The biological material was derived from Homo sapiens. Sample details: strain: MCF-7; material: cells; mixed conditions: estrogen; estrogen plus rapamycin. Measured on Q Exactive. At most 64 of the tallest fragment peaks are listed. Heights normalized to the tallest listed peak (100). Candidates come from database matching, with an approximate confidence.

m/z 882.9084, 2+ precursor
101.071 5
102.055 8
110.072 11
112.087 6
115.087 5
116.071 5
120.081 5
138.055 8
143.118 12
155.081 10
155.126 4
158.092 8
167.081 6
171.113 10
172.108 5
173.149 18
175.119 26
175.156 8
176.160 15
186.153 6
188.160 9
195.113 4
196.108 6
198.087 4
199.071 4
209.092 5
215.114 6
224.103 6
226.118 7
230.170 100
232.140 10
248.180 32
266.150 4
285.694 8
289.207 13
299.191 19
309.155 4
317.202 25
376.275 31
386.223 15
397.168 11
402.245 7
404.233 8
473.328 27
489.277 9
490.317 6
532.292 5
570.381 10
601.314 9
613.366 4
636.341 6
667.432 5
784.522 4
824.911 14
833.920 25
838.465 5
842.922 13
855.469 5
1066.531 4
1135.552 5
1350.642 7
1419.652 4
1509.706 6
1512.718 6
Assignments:
  175.119 y1 +R
  232.140 y2 +G
  402.245 y4 +GI
  489.277 y5 +S
  636.341 y6 +F
  1066.531 y10
  317.202 b1 +[+229.1629]-S
  404.233 b2 +S
  532.292 b3 +Q
  158.092 y1-17
  215.114 y2-17
  1135.552 y11-98
  1350.642 y13-98
  386.223 b2-18
  601.314 b4-98
  289.207 a1
  833.920 prec-98(2+)
  101.071 imm(Q)
  112.087 imm(R-17)
  120.081 imm(F)
  230.170 intact tag
Shortlist:
- [+229.1629]-SSQS[+79.9663]SSQQFSGIGR (confidence 90%)
Chemical formula: C66[13C]4H115N21[15N]O29P
Calculated monoisotopic mass: 1763.8042 Da
Mass error: -1.1 ppm
Matched intensity: 43%
Protein's organism: Homo sapiens
Neutral mass: 1763.802 Da
Residues whose order the peaks leave open: S5-Q8, G11-I12